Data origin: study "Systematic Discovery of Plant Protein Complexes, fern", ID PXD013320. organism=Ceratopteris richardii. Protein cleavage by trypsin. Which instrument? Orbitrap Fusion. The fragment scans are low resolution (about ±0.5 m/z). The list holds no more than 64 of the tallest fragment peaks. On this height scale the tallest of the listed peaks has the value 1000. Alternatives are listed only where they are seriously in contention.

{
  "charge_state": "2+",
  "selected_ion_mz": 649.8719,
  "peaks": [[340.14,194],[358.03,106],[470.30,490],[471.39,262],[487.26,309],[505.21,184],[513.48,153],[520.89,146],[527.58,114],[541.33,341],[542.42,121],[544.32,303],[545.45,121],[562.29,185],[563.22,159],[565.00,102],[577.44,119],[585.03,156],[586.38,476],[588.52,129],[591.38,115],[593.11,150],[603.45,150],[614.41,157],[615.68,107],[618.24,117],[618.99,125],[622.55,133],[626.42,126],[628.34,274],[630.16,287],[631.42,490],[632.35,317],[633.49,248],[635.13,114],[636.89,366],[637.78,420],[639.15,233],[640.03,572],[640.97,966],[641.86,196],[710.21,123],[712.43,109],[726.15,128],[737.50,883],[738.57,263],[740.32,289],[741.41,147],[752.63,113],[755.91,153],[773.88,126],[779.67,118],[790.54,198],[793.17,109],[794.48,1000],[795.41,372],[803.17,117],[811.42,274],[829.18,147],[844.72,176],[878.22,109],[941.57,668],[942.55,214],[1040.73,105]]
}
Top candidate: EEVFGPVAPLIK
Estimated probability: 99%
Modifications: none | Error: +0.8 ppm | Explained intensity: 46% | Bonds covered: 6 of 11 | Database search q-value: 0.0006 | Protein match: Succinate-semialdehyde dehydrogenase (KP509_07G031600, A0A8T2UD83) | Protein positions: 433-444 | Precursor neutral mass: 1297.729 Da | Order taken from the database: P6-V7, P9-K12
Fragment annotation:
| m/z | ion |
|---|---|
| 340.14 | b3-H2O |
| 358.03 | b3 |
| 470.30 | y4 |
| 487.26 | b4-H2O |
| 505.21 | b4 |
| 520.89 | y10^2+ |
| 541.33 | y5 |
| 542.42 | y5 isotope |
| 562.29 | b5 |
| 640.97 | prec-H2O^2+ |
| 737.50 | y7 |
| 738.57 | y7 isotope |
| 740.32 | b7-H2O |
| 741.41 | b7-H2O isotope |
| 794.48 | y8 |
| 795.41 | y8 isotope |
| 811.42 | b8-H2O |
| 941.57 | y9 |
| 942.55 | y9 isotope |
| 1040.73 | y10 |